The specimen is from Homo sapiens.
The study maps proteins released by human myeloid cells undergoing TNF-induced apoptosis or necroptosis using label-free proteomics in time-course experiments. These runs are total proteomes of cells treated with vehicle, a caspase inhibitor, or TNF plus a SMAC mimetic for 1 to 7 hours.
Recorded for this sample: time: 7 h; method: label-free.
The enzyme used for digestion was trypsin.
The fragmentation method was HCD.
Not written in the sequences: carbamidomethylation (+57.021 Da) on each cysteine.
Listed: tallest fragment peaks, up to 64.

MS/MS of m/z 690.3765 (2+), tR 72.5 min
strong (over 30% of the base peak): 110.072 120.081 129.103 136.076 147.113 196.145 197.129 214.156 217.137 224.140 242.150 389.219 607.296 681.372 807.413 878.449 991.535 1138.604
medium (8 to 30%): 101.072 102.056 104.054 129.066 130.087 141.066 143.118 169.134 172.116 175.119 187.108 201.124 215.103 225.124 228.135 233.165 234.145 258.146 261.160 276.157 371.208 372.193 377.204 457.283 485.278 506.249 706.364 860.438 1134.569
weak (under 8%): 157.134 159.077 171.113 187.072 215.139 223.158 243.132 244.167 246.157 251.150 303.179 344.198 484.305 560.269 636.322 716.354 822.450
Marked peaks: y1 +K = 147.11, y2 +E = 276.16, y3 +T = 377.20, y4 +E = 506.25, y5 +T = 607.30, y6 +V = 706.36, y7 +T = 807.41, y8 +A = 878.45, y9 +I = 991.54, y10 +F = 1138.60, b2 +QL = 242.15, b3 +F = 389.22, y1-H2O = 129.10, y1-NH3 = 130.09, y2-H2O = 258.15, y8-H2O = 860.44, b2-H2O = 224.14, b2-NH3 = 225.12, b3-H2O = 371.21, b3-NH3 = 372.19, b4-NH3 = 485.28, a1 = 101.07, a2 = 214.16, prec-H2O²⁺ = 681.37, int TV = 201.12, int LF-CO = 233.17, int LF = 261.16, E immonium = 102.06, F immonium = 120.08
Call: QLFIATVTETEK
Confidence in the match: 0.99
Alternatives: none
Formula: C62H102N14O21 | Calculated monoisotopic mass: 1378.7344 Da | Precursor mass error: +2.9 ppm | Bond coverage: 10 of 11 | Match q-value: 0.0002 | Order not shown by the fragments: Q1-L2